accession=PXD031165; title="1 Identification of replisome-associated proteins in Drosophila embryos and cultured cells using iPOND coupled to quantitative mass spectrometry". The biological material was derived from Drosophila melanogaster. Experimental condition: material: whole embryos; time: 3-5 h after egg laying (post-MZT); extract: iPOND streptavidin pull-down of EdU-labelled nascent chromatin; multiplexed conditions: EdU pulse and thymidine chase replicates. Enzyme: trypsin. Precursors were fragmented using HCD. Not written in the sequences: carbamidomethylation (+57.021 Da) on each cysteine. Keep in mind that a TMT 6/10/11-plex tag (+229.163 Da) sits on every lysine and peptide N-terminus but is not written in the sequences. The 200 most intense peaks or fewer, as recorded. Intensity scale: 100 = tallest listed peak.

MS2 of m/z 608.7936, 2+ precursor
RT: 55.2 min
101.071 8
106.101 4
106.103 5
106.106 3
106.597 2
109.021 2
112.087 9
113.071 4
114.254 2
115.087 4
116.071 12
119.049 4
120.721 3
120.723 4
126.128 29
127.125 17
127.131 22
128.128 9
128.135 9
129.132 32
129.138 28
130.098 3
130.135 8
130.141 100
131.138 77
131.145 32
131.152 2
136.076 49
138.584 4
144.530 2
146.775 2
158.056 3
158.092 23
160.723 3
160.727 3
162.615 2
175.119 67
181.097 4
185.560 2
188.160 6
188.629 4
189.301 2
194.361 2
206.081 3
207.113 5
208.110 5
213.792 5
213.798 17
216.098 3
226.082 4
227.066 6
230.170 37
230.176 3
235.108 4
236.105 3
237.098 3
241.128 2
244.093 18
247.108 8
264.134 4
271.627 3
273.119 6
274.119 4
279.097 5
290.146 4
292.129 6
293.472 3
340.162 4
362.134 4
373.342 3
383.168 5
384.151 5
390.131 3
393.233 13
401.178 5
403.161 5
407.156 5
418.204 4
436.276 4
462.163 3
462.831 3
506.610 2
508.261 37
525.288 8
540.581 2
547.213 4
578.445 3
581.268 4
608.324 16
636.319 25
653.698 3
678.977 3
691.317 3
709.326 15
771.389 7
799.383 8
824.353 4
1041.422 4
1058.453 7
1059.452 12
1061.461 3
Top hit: YDQYQDR
Estimated confidence: 99%
Modified residues: only the fixed ones
Elemental formula: C50[13C]4H78N13[15N]O18
Monoisotopic mass: 1215.5723 Da
Precursor mass error: +0.3 ppm
Share of listed intensity explained: 72%
Bond coverage: 6 of 6
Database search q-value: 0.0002
Measured neutral mass: 1215.573 Da
Stretches of unproven order: none
Peak labels: [(101.071, "Q immonium"), (112.087, "R-17 immonium"), (126.128, "reporter ion"), (127.125, "reporter ion"), (127.131, "reporter ion"), (128.128, "reporter ion"), (128.135, "reporter ion"), (129.132, "reporter ion"), (129.138, "reporter ion"), (130.135, "reporter ion"), (130.141, "reporter ion"), (131.138, "reporter ion"), (131.145, "reporter ion"), (136.076, "Y immonium"), (158.092, "y1-17"), (175.119, "y1"), (216.098, "int(DQ-28)"), (230.170, "intact tag"), (244.093, "int(DQ)"), (264.134, "int(QY-28)"), (273.119, "y2-17"), (290.146, "y2"), (292.129, "int(QY)"), (393.233, "b1"), (401.178, "y3-17"), (407.156, "int(DQY)"), (418.204, "y3"), (508.261, "b2"), (581.268, "y4"), (636.319, "b3"), (691.317, "y5-18"), (709.326, "y5"), (771.389, "a4"), (799.383, "b4"), (824.353, "y6")]